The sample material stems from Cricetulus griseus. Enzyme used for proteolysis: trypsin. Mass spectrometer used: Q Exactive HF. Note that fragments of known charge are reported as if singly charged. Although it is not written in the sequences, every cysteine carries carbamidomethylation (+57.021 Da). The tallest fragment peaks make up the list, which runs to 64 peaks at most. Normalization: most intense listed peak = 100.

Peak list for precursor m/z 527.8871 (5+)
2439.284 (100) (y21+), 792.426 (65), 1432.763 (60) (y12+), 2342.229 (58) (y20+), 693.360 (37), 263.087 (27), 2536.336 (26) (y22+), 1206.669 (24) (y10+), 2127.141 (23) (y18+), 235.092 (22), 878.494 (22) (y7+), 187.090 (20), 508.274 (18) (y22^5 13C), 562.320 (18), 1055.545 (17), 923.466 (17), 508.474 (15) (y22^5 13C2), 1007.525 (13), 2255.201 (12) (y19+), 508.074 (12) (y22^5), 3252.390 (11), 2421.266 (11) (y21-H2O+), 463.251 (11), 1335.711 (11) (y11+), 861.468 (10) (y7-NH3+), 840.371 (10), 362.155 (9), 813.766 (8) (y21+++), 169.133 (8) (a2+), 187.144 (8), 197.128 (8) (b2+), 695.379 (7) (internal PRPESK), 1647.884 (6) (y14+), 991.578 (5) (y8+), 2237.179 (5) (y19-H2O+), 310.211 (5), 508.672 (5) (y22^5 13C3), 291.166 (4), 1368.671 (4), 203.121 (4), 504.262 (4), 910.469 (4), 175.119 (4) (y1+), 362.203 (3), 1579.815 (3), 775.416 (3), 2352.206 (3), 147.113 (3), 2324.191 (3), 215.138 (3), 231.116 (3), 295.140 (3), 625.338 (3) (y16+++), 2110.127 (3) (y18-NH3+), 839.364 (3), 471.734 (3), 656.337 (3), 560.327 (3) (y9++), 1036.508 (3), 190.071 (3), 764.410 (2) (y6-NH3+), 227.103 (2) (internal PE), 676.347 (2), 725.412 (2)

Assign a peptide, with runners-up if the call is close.
VPPSQPRPESKPESQIPPQRPQR [99%]